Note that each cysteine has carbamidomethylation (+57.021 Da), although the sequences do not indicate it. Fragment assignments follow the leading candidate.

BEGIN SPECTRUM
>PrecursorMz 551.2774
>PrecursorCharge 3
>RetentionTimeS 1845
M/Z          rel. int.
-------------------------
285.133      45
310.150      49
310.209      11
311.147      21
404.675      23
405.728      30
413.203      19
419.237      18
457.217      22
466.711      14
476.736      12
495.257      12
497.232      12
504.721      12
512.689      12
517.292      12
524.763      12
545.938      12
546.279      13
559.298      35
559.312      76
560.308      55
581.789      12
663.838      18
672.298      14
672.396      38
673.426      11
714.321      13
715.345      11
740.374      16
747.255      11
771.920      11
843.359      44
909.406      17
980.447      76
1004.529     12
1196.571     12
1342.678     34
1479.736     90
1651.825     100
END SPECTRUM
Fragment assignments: 310.150 [b3+], 413.203 [internal-PSVE], 457.217 [b4+], 559.312 [y5+], 672.396 [y6+], 740.374 [y12++], 980.447 [b8+], 1342.678 [y11+], 1479.736 [y12+], 1651.825 [parent+]
Putative peptide: ATHFWAEHLPSVEK
Estimated confidence: 90%
Runners-up: nothing close
Modifications: none
Formula: C77H110N20O21
Monoisotopic mass: 1650.8154 Da
Backbone bonds with an ion: 5 of 13
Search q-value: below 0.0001
Organism: Caulobacter vibrioides
Residues whose order the peaks leave open: A1-T2, W5-H8, P10-K14

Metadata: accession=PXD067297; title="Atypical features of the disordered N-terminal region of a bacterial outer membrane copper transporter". The biological material was derived from Caulobacter vibrioides NA1000. The sample: strain: NA1000; medium: PYE. Peptides were generated by digestion with trypsin. MS instrument: timsTOF Pro.